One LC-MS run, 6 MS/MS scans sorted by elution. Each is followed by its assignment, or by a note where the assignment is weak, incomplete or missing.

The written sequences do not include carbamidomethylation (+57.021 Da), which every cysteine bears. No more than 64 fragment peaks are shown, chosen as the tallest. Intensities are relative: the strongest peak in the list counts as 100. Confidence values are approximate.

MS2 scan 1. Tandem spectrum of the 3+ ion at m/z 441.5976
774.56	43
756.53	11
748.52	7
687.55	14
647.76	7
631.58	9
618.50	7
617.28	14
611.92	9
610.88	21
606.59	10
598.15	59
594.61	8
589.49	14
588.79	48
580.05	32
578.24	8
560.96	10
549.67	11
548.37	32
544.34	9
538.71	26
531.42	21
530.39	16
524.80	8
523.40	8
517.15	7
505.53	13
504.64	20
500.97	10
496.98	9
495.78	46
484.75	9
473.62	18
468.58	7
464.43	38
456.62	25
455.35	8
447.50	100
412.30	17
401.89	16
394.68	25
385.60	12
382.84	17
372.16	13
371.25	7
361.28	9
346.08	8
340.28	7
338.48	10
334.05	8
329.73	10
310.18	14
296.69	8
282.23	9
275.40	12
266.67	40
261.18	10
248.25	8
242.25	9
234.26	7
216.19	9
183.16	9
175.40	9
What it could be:
1. KVSPHSGVVALTK - 99%
Formula: C59H103N17O17; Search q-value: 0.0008; Protein match: Isoform C of Fibulin-1 (FBLN1, P23142-4); Protein's organism: Homo sapiens; Order not shown by the fragments: S3-P4, G7-V8, V9-A10
Annotation: y2 248.25, b5^2 275.40, y3 361.28, b4 412.30, y9^2 456.62, y5 531.42, b11^2 538.71, y11^2 548.37, b12-H2O^2 580.05, b12^2 588.79, y12^2 598.15, y7 687.55, y8 774.56

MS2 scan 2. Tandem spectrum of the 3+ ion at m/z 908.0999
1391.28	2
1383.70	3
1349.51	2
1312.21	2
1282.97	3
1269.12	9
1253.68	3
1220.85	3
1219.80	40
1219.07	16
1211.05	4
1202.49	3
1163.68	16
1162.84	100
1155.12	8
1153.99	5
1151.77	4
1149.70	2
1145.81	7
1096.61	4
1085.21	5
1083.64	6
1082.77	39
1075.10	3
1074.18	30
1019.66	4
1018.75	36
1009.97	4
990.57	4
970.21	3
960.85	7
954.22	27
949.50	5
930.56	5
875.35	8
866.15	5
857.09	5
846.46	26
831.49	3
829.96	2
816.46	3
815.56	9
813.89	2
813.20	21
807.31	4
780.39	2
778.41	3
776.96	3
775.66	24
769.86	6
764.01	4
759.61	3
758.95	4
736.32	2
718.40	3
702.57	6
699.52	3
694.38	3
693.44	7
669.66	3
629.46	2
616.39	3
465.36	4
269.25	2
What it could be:
1. VSVLCQENYLIQEGEEITCKD(-18.01)GR - 45%
2. VSVLCQENYLIQEGEEIT(-18.01)CKDGR - 25%
3. VSVLCQENYLIQEGEE(-18.01)ITCKDGR - 5%
4. other - 25%
The fragments leave the site open.
Annotation (first sequence): y12^2 702.57, y6 718.40, y13^2 758.95, y19^3 775.66, y20^3 813.20, y14^2 815.56, y7 831.49, y21^3 846.46, b8 930.56, y16^2 954.22, y17^2 1018.75, y18^2 1082.77, y19^2 1162.84, y20^2 1219.07, y22^2 1312.21

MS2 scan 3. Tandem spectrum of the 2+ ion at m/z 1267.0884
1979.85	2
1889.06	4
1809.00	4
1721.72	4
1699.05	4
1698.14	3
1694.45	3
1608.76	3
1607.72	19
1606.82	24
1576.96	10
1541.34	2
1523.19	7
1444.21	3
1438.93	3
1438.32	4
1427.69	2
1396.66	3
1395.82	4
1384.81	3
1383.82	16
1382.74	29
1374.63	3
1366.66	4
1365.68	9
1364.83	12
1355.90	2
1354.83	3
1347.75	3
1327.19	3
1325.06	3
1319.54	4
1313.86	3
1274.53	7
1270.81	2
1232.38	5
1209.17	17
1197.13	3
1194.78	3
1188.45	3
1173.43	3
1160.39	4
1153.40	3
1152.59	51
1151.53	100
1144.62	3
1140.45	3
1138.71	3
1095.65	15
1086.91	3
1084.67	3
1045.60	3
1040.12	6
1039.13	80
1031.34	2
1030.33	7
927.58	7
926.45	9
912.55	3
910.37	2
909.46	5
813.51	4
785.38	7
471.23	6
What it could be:
1. TLEIPGNSDPNMIPD(-18.01)GDFNSYVR - 25%
2. TLEIPGNSDPNMIPDGD(-18.01)FNSYVR - 10%
3. other - 65%
The fragments leave the site open.
Annotation (first sequence): y6 785.38, b9-H2O 909.46, y19^2 1039.13, y20^2 1095.65, b11 1138.71, y10 1151.53, y10 iso1 1152.59, a13 1354.83, b13-H2O 1364.83, b13 1382.74, b13 iso1 1383.82, y12 1395.82, y12 iso1 1396.66, b15 1576.96, y14 1606.82, y14 iso1 1607.72, y15 1721.72, y16 1809.00, y18 1979.85

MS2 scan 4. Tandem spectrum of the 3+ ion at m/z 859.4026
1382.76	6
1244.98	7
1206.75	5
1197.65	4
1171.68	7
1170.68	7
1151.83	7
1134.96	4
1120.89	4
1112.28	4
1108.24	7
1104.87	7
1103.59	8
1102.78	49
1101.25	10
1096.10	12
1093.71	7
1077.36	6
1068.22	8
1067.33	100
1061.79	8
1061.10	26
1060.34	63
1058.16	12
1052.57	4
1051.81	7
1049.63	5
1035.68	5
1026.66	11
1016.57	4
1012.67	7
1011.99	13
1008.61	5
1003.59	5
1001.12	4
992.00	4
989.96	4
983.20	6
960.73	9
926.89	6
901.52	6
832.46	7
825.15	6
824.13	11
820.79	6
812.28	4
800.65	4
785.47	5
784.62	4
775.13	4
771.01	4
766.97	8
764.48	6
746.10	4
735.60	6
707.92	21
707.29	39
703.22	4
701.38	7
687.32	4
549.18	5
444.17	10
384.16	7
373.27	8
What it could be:
1. (+27.99)-MNVAPACLPERDWAESTLMTQK - 35%
2. other - 65%
Annotation: b3 373.27, b4 444.17, y16^2 983.20, y9 1008.61, b18-H2O^2 1026.66, b18^2 1035.68, y18-H2O^2 1058.16, y18^2 1067.33, b19^2 1101.25, y19^2 1102.78, b12 1382.76

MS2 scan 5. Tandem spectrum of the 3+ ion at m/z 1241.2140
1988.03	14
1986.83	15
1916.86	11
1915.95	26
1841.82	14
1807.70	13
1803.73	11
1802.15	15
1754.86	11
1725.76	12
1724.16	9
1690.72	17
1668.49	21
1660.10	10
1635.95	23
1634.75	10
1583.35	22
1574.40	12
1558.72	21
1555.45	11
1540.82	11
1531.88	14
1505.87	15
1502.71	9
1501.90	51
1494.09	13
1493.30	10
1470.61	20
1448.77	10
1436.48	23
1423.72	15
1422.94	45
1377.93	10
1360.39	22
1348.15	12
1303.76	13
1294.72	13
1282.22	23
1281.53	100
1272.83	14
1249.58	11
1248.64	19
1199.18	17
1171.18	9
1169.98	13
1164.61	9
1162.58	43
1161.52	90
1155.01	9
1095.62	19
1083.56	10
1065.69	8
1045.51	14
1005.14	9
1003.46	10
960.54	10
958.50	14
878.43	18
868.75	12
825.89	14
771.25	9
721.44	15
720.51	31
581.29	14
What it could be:
1. (+27.99)-ADDKVYPGEQYTYMLLATEEQSPGEGDGNCVTR - 30%
2. ADDK(+27.99)VYPGEQYTYMLLATEEQSPGEGDGNCVTR - 5%
3. other - 65%
The fragments leave the site open.
Annotation (first sequence): y11^2 581.29, b6 720.51, b6 iso1 721.44, y16^2 868.75, y8 878.43, b16^2 958.50, y18^2 960.54, b9 1003.46, y11 1161.52, y11 iso1 1162.58, y31^3 1169.98, y12 1248.64, y12 iso1 1249.58, b22^2 1281.53, b11 1294.72, y24^2 1360.39, b25^2 1422.94, y27^2 1501.90, b13 1558.72, y28-H2O^2 1574.40, y28^2 1583.35, y15 1634.75, b31^2 1724.16, b16 1915.95, b16 iso1 1916.86, b17 1986.83, b17 iso1 1988.03

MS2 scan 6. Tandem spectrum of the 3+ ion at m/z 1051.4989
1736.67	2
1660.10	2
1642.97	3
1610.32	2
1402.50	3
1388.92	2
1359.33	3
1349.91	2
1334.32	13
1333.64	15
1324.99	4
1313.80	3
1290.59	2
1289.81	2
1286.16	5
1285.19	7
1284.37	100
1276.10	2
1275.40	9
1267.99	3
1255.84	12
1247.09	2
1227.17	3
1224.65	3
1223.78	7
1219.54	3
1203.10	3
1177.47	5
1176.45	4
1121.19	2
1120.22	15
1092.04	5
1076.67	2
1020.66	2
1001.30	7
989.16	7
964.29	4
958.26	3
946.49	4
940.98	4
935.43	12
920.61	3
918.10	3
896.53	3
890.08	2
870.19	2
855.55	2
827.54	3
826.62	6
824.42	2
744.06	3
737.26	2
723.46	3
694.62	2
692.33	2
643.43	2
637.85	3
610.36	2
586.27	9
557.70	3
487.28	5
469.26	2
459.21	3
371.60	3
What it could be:
1. (+27.99)-FSSHVGGTLGQFYQEVLWGSPAASDDGRR - 35%
2. other - 65%
Annotation: a4 459.21, b4 487.28, b5 586.27, y12^2 637.85, b6 643.43, y14^2 744.06, y26^3 935.43, y20^2 1120.22, y22^2 1227.17, y23^2 1255.84, y24-H2O^2 1275.40, y24^2 1284.37, y25^2 1333.64

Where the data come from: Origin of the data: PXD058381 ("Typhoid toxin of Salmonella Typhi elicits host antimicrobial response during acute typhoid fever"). Material from Homo sapiens was analysed. Plasma proteomics of human participants challenged with wild-type toxigenic or toxin-negative Salmonella Typhi, compared with uninfected baseline samples. The study asks which host proteins are released in response to typhoid toxin during bacteraemia. Experimental condition: material: blood plasma, immunodepleted of 14 abundant proteins. The enzyme used for digestion was trypsin. The fragmentation method was CID, and the measurements were made on LTQ Orbitrap Elite. MS2 resolution: low (0.5 m/z tolerance).